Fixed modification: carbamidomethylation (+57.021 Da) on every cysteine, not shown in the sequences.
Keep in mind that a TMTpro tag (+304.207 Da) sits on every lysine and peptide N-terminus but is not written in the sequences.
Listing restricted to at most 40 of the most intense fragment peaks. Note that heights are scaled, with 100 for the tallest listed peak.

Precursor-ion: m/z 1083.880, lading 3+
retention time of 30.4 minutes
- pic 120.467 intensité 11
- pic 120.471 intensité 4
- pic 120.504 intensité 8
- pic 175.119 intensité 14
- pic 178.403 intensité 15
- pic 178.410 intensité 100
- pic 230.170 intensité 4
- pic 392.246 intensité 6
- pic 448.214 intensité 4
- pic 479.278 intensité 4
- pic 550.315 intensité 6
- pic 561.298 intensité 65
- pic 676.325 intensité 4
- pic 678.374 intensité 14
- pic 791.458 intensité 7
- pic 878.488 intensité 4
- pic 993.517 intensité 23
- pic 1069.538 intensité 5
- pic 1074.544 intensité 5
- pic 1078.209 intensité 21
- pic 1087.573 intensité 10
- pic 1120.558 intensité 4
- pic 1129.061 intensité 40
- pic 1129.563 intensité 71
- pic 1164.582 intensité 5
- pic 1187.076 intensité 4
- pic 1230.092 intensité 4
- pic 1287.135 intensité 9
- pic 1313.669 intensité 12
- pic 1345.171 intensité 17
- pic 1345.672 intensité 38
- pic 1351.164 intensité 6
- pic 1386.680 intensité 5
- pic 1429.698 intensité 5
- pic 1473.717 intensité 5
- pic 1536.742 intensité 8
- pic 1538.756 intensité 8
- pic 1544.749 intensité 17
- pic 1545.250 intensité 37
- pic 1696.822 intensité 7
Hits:
#1 SSAQLSDGNVGSGATGSRPEGLAAVDIGSER 99%
Formula: C126[13C]7H222N40[15N]2O52 | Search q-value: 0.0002 | Species: Homo sapiens | Precursor neutral mass: 3248.618 Da
Ion assignments: 175.12 = y1+ | 448.21 = y4+ | 561.30 = y5+ | 676.33 = y6+ | 1087.57 = y11+ | 1313.67 = y13+ | 1129.06 = y24++ | 1230.09 = y26++ | 1429.70 = y30++ | 392.25 = b1+ | 479.28 = b2+ | 550.32 = b3+ | 678.37 = b4+ | 791.46 = b5+ | 878.49 = b6+ | 993.52 = b7+ | 1164.58 = b9+ | 1345.17 = b26++ | 1120.56 = y24-NH3++ | 1078.21 = prec-NH3+++ | 1129.56 = y24++ isotope | 1345.67 = b26++ isotope

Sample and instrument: Organism(s): Homo sapiens. Experimental condition: strain: HCT116; material: cell lysate; extract: soluble fraction after 48-58 °C heat gradient; multiplexed treatments: water control, O-acetyl-ADP-ribose, ADP-ribose, nicotinamide, NAD, AMP (1 mM each). Cleaved with trypsin. Which instrument and fragmentation? Orbitrap Fusion Lumos and HCD.